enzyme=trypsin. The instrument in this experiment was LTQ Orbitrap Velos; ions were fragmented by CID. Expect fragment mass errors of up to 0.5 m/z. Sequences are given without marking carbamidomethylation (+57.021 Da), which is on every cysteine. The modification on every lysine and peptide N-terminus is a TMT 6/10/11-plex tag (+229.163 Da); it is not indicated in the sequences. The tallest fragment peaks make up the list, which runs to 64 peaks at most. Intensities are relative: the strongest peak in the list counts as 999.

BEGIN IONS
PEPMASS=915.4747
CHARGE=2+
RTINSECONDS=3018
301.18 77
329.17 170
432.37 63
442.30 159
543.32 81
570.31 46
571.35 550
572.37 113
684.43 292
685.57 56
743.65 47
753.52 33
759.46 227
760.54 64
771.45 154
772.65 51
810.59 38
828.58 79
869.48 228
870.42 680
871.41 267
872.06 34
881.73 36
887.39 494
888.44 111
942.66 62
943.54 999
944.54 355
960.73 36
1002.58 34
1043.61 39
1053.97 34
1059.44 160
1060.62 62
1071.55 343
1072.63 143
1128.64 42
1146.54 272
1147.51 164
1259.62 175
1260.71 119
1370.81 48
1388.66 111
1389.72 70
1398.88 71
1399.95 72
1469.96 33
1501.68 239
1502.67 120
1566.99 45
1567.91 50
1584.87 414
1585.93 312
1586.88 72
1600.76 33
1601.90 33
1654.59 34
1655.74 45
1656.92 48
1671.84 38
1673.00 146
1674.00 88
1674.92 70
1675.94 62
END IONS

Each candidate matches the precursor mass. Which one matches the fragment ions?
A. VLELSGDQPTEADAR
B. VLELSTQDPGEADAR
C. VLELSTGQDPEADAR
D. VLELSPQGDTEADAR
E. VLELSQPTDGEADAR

Which one? A, VLELSGDQPTEADAR. Matched b and y ion counts: 21 for A, 16 for B, 16 for C, 16 for D and 15 for E.

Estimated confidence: 99%
Fragment matches: 432.37 = y4; 759.46 = y7; 887.39 = y8; 1059.44 = y10; 1146.54 = y11; 1259.62 = y12; 1388.66 = y13; 1501.68 = y14; 329.17 = b1; 442.30 = b2; 571.35 = b3; 684.43 = b4; 771.45 = b5; 828.58 = b6; 943.54 = b7; 1071.55 = b8; 1398.88 = b11; 1584.87 = b13; 1655.74 = b14; 869.48 = y8-H2O; 870.42 = y8-NH3; 753.52 = b5-H2O; 810.59 = b6-H2O; 301.18 = a1; 543.32 = a3; 1043.61 = a8; 1370.81 = a11; 572.37 = b3 13C; 685.57 = b4 13C; 760.54 = y7 13C; 871.41 = y8-NH3 13C; 888.44 = y8 13C; 944.54 = b7 13C; 1060.62 = y10 13C; 1072.63 = b8 13C; 1147.51 = y11 13C; 1260.71 = y12 13C; 1389.72 = y13 13C; 1399.95 = b11 13C; 1502.67 = y14 13C; 1585.93 = b13 13C; 1656.92 = b14 13C